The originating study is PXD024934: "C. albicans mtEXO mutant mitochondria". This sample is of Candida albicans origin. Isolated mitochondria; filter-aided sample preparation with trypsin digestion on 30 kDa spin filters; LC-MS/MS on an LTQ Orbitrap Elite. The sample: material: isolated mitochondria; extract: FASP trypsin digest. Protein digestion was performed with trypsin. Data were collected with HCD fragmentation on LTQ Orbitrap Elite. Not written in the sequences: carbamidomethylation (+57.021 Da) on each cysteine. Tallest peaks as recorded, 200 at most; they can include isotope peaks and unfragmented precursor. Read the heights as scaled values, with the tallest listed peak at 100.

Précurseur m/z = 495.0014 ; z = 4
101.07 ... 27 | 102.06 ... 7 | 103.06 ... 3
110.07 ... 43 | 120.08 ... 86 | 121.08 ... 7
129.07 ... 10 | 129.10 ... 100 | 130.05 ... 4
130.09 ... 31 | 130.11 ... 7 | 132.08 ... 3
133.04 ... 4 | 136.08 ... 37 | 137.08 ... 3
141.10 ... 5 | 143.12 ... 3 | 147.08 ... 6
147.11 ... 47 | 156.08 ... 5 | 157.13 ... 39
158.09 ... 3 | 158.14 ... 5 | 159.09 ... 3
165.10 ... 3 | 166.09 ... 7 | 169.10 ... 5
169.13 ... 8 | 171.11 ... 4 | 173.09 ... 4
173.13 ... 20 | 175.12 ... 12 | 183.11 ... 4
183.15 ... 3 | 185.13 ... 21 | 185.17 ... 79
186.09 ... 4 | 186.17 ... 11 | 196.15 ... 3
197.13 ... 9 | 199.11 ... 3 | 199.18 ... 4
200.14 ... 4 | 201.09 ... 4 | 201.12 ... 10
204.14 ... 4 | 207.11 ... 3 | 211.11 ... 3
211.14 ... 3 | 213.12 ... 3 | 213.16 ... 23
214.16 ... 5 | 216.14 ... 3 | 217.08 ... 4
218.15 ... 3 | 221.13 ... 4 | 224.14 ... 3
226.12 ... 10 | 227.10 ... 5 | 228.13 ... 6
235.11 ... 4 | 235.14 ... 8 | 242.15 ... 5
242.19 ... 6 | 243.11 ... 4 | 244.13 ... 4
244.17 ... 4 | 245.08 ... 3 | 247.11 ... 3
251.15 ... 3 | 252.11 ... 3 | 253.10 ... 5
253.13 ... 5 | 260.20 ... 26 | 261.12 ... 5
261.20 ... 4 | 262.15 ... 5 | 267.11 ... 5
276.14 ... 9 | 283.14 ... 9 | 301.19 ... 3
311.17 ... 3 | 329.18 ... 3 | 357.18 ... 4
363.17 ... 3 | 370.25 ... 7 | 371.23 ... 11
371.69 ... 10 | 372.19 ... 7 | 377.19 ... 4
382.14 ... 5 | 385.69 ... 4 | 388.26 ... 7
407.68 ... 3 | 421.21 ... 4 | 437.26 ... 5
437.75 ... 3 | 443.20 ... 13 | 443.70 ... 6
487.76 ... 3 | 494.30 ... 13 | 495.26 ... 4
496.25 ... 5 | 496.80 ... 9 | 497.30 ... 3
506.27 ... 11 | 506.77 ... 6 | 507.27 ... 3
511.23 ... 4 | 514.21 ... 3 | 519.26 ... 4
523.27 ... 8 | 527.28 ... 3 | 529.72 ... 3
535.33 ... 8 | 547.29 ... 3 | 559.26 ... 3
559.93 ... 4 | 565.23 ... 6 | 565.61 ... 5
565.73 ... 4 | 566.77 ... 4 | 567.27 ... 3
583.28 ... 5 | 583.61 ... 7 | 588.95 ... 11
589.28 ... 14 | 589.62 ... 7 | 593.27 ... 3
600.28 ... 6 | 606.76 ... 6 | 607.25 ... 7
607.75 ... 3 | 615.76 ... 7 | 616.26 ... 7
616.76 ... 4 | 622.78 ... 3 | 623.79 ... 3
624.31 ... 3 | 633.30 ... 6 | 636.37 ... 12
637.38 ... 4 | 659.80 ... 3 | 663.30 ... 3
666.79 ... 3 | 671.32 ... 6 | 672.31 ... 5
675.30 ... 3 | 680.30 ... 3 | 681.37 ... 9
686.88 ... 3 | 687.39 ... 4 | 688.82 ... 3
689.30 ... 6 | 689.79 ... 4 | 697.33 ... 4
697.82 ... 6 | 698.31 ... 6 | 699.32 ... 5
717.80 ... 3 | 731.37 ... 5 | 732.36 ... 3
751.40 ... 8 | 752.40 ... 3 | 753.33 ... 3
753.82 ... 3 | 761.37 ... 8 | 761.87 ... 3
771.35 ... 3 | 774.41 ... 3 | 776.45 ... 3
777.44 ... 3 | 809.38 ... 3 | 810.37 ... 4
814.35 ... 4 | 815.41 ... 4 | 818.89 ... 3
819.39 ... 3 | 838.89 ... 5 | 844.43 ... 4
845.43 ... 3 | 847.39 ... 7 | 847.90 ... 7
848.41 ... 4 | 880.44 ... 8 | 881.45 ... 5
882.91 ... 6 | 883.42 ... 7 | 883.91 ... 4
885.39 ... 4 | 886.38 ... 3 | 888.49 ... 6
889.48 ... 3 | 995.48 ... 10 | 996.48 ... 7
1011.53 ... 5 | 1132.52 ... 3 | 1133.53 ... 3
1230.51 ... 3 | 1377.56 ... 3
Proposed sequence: VLAGDKFNHDEDTFQLK, confident
Chemical formula: C88H133N23O29 | Monoisotopic mass: 1975.9640 Da | Bond coverage: 15 of 16 | Source protein: Small ribosomal subunit protein mS35 (CAALFM_C103280WA, Q5AI30) | Protein positions: 201-217 | Protein's organism: Candida albicans
Fragment ions:
147.11	y1
260.20	y2
388.26	y3
535.33	y4
636.37	y5
751.40	y6
880.44	y7
995.48	y8
1132.52	y9
566.77	y9^2
623.79	y10^2
697.33	y11^2
761.37	y12^2
818.89	y13^2
847.39	y14^2
882.91	y15^2
588.95	y15^3
213.16	b2
129.10	y1-18
130.09	y1-17
242.19	y2-18
370.25	y3-18
371.23	y3-17
688.82	y11-17^2
810.37	y13-17^2
838.89	y14-17^2
185.17	a2
242.15	internal LAG
357.18	internal LAGD
372.19	internal AGDK
377.19	internal TFQ
382.14	internal HDE
514.21	internal FNHD
101.07	imm. Q
102.06	imm. E
110.07	imm. H
120.08	imm. F
121.08	imm. F 13C
130.11	y1-18 13C
186.17	a2 13C
261.20	y2 13C
567.27	y9^2 13C
589.28	y15^3 13C
589.62	y15^3 13C2
761.87	y12^2 13C
819.39	y13^2 13C
847.90	y14^2 13C
848.41	y14^2 13C2
881.45	y7 13C
883.42	y15^2 13C
883.91	y15^2 13C2
996.48	y8 13C
1133.53	y9 13C